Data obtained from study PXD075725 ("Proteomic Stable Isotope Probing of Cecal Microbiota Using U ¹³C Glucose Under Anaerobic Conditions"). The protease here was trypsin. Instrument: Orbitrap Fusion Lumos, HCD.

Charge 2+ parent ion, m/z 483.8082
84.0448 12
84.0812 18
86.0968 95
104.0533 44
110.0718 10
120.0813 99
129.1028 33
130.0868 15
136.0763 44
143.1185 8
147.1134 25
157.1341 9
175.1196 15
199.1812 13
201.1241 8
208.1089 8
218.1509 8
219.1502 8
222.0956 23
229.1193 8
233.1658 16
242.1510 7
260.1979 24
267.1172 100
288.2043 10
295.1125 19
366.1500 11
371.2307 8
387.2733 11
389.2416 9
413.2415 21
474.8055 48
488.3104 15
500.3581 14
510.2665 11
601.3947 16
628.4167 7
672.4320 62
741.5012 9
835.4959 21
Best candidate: QPLQLVLR (near certain)
Theoretical neutral mass: 965.6022 Da
Precursor error: -0.4 ppm
Intensity explained: 24%
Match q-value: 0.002
Observed mass: 965.602 Da
Fragment assignments:
86.0968,imm(L/I)
474.8055,p-H2O 2+
175.1196,y1
500.3581,y4
84.0448,imm(Q-NH3)
387.2733,y3
288.2043,y2
741.5012,y6
208.1089,b2-H2O
628.4167,y5